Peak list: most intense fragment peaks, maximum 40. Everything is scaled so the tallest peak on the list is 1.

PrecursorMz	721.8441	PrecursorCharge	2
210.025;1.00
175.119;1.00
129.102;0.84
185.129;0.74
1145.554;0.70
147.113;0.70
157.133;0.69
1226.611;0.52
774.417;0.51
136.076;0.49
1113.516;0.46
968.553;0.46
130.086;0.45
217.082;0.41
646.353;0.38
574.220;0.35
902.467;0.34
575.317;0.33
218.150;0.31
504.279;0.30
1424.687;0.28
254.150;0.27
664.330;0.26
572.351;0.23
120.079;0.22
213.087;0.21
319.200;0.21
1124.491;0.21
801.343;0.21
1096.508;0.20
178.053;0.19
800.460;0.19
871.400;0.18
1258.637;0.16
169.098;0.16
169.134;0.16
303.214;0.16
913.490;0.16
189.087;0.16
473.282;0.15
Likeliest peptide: TDLGGTSFPPETAK + a sodium ion in place of a proton (+21.982 Da) (site open) (confidence 0.40)
Labelled peaks:
147.113: y1
218.150: y2
319.200: y3
664.330: y6
1113.516: y11
1226.611: y12
217.082: b2
1124.491: b11
129.102: y1-18
130.086: y1-17
189.087: a2
120.079: Imm-F

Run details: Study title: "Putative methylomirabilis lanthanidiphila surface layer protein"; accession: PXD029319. organism=Candidatus Methylomirabilis lanthanidiphila. The study asks what gives Methylomirabilis lanthanidiphila its polygonal cell shape and identifies its surface layer (S-layer) protein. S-layer patches were enriched from an anaerobic methane-oxidizing bioreactor enrichment culture by SDS boiling and ultracentrifugation, then digested in solution and analysed by shotgun proteomics, including a check for glycosylation. Experimental condition: material: enriched S-layer patches from bioreactor enrichment culture; medium: nitrite mineral medium with methane; extract: S-layer enrichment (SDS boiling, ultracentrifugation). The proteins underwent trypsin digestion. The mass spectrometer was Q Exactive.